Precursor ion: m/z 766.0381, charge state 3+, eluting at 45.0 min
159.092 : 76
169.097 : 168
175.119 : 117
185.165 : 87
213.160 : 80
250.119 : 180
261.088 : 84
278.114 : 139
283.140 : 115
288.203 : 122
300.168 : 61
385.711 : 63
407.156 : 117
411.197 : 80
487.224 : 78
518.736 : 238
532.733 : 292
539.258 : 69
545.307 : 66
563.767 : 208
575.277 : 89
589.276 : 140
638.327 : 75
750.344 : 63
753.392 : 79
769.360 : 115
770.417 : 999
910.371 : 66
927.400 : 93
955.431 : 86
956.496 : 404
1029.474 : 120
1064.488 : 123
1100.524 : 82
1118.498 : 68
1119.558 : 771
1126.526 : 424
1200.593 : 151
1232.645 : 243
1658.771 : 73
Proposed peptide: PANQQVEC(+57.02)HIYWPQQELR - 0.99
Mods: carbamidomethylation on C8; Formula: C101H150N30O30S; Calculated mass: 2295.0855 Da; Error: +3.0 ppm; Matched intensity: 62%; Precursor neutral mass: 2295.092 Da; Stretches of unproven order: P1-A2, E7-C8, P13-Q14, Q15-E16
Explained peaks:
159.092 → W immonium
169.097 → b2
175.119 → y1
283.140 → b3
288.203 → y2
385.711 → y6 2+
411.197 → b4
532.733 → b9 2+
539.258 → b5
545.307 → y4
589.276 → b10 2+
638.327 → b6
750.344 → b7-NH3
753.392 → y6-NH3
770.417 → y6
910.371 → b8-NH3
927.400 → b8
956.496 → y7
1119.558 → y8
1232.645 → y9
1658.771 → y12

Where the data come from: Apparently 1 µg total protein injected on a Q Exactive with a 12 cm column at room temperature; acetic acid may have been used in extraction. The digesting enzyme was trypsin. Fragmentation was carried out by HCD.